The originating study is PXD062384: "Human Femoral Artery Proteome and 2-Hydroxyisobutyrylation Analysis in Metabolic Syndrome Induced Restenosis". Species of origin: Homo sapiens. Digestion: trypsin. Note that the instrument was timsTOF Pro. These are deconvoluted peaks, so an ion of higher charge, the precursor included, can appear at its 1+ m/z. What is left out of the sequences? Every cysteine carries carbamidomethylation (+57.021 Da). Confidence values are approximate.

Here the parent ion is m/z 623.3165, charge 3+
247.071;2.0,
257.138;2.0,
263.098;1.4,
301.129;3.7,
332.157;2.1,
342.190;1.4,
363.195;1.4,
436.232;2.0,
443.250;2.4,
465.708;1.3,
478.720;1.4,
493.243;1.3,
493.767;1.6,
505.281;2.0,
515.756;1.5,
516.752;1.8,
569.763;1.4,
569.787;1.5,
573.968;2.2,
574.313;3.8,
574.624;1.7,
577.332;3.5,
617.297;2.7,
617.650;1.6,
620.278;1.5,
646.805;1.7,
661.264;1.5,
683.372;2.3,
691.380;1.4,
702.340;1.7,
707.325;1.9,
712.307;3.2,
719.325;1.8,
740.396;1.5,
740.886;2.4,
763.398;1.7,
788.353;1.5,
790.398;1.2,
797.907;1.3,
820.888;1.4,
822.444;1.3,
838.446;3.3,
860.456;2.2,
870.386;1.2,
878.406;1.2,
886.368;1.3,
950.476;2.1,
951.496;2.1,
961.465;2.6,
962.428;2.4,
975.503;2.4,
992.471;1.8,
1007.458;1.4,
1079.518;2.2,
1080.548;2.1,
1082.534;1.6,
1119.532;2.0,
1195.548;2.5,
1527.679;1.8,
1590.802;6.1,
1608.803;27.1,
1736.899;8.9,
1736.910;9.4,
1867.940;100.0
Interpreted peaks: y5 at 577.332, y6 at 691.380, y7 at 838.446, y8 at 975.503, y9²⁺ at 569.787, y13 at 1608.803, y14 at 1736.899, b5 at 617.297, b8²⁺ at 515.756, y13-H2O at 1590.802, prec at 1867.940
Candidate sequences:
1. MKEDILYHFNLTTSR	0.99
Modifications: none | Explained intensity: 60% | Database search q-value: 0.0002 | Source protein: Uridine phosphorylase 1 (UPP1, Q16831) | Position in protein: 29-43